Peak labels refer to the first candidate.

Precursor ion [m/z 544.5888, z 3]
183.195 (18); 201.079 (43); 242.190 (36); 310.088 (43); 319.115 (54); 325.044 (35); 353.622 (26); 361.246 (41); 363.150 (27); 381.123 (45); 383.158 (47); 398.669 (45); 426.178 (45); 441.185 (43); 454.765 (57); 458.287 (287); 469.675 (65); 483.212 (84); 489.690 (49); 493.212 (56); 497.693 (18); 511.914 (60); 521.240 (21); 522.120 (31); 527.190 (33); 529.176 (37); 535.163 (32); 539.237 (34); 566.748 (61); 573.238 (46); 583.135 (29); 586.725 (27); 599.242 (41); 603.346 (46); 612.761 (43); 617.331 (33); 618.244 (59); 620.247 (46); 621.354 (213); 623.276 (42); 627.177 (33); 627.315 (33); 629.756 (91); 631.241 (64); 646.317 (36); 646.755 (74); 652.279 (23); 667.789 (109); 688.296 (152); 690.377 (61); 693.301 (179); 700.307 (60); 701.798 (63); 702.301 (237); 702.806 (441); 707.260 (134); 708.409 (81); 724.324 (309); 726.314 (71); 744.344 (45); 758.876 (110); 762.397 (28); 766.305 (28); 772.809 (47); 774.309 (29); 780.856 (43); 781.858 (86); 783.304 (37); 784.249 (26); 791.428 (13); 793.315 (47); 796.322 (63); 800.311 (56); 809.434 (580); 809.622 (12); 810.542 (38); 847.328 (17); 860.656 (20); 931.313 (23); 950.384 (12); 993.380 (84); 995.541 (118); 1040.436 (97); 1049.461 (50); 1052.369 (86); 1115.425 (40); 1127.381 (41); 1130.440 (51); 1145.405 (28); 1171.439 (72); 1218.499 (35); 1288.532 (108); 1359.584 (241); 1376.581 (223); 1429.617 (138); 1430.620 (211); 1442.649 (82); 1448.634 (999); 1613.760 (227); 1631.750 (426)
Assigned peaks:
- y3, 361.246
- y8++, 454.765
- y13+++, 483.212
- y5-H2O, 603.346
- y5, 621.354
- y6-H2O, 690.377
- y13++, 724.324
- y14++, 780.856
- y7-H2O, 791.428
- y7, 809.434
- b10-H2O, 993.380
- y9, 995.541
- y11-NH3, 1288.532
- y12-NH3, 1359.584
- y12, 1376.581
- y13-H2O, 1429.617
- y13-NH3, 1430.620
- prec, 1631.750
Call: ALAAEQSVTSYPTIK with an iron(III) ion in place of three protons (+52.911 Da); the site is not settled
ID confidence: probable
Protein: protein disulfide-isomerase (PDIGIT_LOCUS14440, A0A9W4UUL9) | Residues: 270-284 | Observed mass: 1630.745 Da

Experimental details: Species of origin: Periconia digitata. Experimental condition: strain: Y3 (CNCM I-4278); material: mycelium. The digesting enzyme was trypsin. Acquired on timsTOF Pro.